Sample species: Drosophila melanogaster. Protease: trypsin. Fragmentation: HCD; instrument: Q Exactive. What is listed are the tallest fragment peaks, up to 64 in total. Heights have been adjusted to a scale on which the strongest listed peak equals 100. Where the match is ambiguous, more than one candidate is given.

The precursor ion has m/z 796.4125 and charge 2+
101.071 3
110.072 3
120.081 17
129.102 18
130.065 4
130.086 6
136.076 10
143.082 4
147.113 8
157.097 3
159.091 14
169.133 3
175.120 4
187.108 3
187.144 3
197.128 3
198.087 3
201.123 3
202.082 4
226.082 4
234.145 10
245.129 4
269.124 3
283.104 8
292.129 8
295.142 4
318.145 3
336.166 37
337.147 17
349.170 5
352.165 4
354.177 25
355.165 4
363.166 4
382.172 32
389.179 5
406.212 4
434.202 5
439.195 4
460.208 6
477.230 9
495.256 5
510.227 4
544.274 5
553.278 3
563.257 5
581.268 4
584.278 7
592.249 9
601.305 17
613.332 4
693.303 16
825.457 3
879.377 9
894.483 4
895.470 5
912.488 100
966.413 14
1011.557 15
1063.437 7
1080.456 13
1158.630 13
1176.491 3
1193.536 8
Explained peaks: 175.120 = y1 +R, 601.305 = y5, 912.488 = y8 +PTL, 1011.557 = y9 +V, 1158.630 = y10 +F, 143.082 = b2 +AA, 434.202 = b5 +SGF, 581.268 = b6 +F, 584.278 = y5-NH3, 894.483 = y8-H2O, 895.470 = y8-NH3, 269.124 = b4-H2O, 563.257 = b6-H2O, 553.278 = a6, 292.129 = int SGF, 352.165 = int GFF, 363.166 = int ASGF, 439.195 = int SGFF, 101.071 = imm(Q), 120.081 = imm(F)
Leading candidate: AASGFFVPTLPSNQR
Match confidence: fairly high
Modifications: none
Formula: C72H110N20O21
Error: -3.1 ppm
Explained intensity: 39%
Cleavages seen: 6 of 14
Protein match: Polyadenylate-binding protein (pAbp, P21187)
Protein positions: 396-410
Species: Drosophila melanogaster
Neutral mass: 1590.810 Da
Peptide ends: one end was not made by the enzyme